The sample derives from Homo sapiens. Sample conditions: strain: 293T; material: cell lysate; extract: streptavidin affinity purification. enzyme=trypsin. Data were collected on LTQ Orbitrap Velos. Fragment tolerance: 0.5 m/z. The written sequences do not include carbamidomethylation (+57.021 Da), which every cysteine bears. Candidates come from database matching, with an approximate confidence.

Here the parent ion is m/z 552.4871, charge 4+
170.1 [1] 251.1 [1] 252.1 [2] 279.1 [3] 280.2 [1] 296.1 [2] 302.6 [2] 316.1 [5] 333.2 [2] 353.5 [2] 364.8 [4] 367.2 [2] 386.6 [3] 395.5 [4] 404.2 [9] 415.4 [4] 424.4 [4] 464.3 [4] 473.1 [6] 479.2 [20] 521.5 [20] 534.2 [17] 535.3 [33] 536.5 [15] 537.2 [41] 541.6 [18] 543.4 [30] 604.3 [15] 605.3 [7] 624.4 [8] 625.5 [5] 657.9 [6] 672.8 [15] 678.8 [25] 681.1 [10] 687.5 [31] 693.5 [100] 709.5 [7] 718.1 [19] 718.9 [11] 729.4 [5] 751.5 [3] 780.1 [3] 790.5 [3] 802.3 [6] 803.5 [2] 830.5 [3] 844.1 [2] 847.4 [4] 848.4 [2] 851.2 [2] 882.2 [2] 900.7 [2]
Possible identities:
* YDSAPATDGSGTALGWTVAWK + an iron(III) ion in place of three protons (+52.911 Da) (site open) (0.40)
Observed mass: 2205.919 Da
Annotation:
170.1 [1][unknown] 251.1 [1][unknown] 252.1 [2][unknown] 279.1 [3][b2] 280.2 [1][unknown] 296.1 [2][unknown] 302.6 [2][unknown] 316.1 [5][y2-NH3] 333.2 [2][y2] 353.5 [2][unknown] 364.8 [4][unknown] 367.2 [2][unknown] 386.6 [3][unknown] 395.5 [4][unknown] 404.2 [9][y3] 415.4 [4][unknown] 424.4 [4][y7++] 464.3 [4][unknown] 473.1 [6][unknown] 479.2 [20][unknown] 521.5 [20][unknown] 534.2 [17][b5] 535.3 [33][unknown] 536.5 [15][unknown] 537.2 [41][unknown] 541.6 [18][unknown] 543.4 [30][unknown] 604.3 [15][y5] 605.3 [7][unknown] 624.4 [8][b13++] 625.5 [5][unknown] 657.9 [6][unknown] 672.8 [15][unknown] 678.8 [25][unknown] 681.1 [10][b14++] 687.5 [31][unknown] 693.5 [100][unknown] 709.5 [7][b15++] 718.1 [19][unknown] 718.9 [11][unknown] 729.4 [5][unknown] 751.5 [3][y14++] 780.1 [3][unknown] 790.5 [3][y6] 802.3 [6][unknown] 803.5 [2][unknown] 830.5 [3][unknown] 844.1 [2][unknown] 847.4 [4][y7] 848.4 [2][y7 iso1] 851.2 [2][unknown] 882.2 [2][unknown] 900.7 [2][unknown]